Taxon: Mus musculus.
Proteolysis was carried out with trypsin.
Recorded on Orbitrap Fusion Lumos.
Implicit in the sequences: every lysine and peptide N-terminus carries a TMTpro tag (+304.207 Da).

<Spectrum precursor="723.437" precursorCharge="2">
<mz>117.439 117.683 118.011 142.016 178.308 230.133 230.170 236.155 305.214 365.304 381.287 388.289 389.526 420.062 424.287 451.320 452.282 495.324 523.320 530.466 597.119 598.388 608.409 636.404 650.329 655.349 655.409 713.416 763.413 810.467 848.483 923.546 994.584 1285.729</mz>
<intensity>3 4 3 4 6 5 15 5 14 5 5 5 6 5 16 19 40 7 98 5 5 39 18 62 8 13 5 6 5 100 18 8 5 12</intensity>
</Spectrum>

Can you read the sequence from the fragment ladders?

The precursor appears at m/z 723.437 with charge 2+; its neutral mass is 1444.859 Da.

y fragments, read from the C-terminus, starting with one water and one proton (19.018):
y1 451.320: +432.302 = K(+304.21)
y2 598.388: +147.068 = F
y3 713.416: +115.028 = D
y4 810.467: +97.051 = P
y5 923.546: +113.079 = L/I
y6 994.584: +71.038 = A
Between the last y ion and the whole peptide (MH+): 451.28 = F with the terminal +304.21

b ions read from the N-terminal end; the starting point is a proton (1.007):
b1 452.282: +451.275 = F with the terminal +304.21
b2 523.320: +71.038 = A
b3 636.404: +113.084 = L/I
b5 848.483: +212.079 = a gap that could be D + P
From the final b ion to the whole peptide (MH+ minus water): 579.37 = a gap that could be F + K(+304.21)

matched_peptide = FAIPDFK; calculated_mass = 1444.858 Da. The ladders do not distinguish L from I.

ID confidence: confident
Annotated peaks: [(305.214, "intact tag"), (424.287, "a1"), (451.320, "y1"), (452.282, "b1"), (495.324, "a2"), (523.320, "b2"), (598.388, "y2"), (608.409, "a3"), (636.404, "b3"), (713.416, "y3"), (810.467, "y4"), (848.483, "b5"), (923.546, "y5"), (994.584, "y6")]